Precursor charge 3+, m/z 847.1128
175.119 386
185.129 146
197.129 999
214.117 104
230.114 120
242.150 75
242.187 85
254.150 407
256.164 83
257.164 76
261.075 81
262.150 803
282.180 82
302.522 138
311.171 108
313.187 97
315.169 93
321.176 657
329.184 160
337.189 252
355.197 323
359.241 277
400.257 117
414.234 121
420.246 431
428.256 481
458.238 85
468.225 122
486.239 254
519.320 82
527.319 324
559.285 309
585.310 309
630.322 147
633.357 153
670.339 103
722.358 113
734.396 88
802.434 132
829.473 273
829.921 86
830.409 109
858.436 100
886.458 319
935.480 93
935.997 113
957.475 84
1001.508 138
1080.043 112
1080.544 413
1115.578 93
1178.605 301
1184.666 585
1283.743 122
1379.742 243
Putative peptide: AIPVGTMVLVDGDRGTVEVAPAESR - good, 90%
PTMs: none | Elemental formula: C108H183N31O37S | Calculated monoisotopic mass: 2538.3112 Da | Mass error: +2.1 ppm | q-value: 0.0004 | Stretches of unproven order: A1-I2, G5-M7, V8-D11, G12-R14, G15-V17, E18-V19, P21-E23
Annotated peaks: y1 at 175.12, b2 at 185.13, y2 at 262.15, b3 at 282.18, y5 at 559.29, y6 at 630.32, y14++ at 722.36, y8 at 858.44, y18++ at 935.48, y21++ at 1080.04, y11 at 1115.58

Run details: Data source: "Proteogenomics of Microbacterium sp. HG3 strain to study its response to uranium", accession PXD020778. In terms of species, the sample is from Microbacterium sp. Experimental condition: strain: HG3. Protease for the digest: trypsin. The instrument used was Q Exactive HF.